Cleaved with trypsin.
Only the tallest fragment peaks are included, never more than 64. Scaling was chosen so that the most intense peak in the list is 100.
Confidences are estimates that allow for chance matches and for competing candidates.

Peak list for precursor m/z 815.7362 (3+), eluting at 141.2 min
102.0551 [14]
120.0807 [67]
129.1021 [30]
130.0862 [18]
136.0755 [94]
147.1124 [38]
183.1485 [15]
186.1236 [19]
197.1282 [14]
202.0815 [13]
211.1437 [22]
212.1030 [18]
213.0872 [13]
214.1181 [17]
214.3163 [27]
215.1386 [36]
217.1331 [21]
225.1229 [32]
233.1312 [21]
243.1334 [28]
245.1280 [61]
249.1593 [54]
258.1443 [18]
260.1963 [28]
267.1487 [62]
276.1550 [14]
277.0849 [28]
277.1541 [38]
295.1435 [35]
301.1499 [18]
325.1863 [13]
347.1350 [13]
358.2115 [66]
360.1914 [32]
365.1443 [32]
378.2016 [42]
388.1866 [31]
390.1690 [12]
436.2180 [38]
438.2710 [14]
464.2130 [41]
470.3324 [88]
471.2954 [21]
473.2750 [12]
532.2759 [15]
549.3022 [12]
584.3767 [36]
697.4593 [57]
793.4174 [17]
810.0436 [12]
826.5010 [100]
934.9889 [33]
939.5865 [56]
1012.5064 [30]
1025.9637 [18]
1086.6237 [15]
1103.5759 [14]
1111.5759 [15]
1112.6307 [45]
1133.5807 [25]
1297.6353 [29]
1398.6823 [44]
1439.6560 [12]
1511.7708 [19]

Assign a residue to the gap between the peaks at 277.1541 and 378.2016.
The spacing of 101.0475 matches threonine (T), whose residue mass is 101.0477.

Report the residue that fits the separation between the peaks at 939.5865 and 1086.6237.
Measured gap 147.0372 versus residue mass 147.0354: a match to methionine (M) with oxidation.

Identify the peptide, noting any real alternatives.
LYTLYM[+15.9949]ENDAEM[+15.9949]IEINPLIK, near certain, 99%

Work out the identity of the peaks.
147.11 is y(1), 260.20 is y(2), 470.33 is y(4), 584.38 is y(5), 697.46 is y(6), 826.50 is y(7), 939.59 is y(8), 1086.62 is y(9), 277.15 is b(2), 378.20 is b(3), 129.10 is y(1)-H2O, 130.09 is y(1)-NH3, 360.19 is b(3)-H2O, 473.28 is b(4)-H2O, 249.16 is a(2), 325.19 is int INP, 390.17 is int EM[+15.9949]I, 438.27 is int INPL, 102.06 is E immonium, 136.08 is Y immonium

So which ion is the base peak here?
The ion y(7) gives the peak at m/z 826.5010; it corresponds to the last 7 residues (EINPLIK), charge 1+.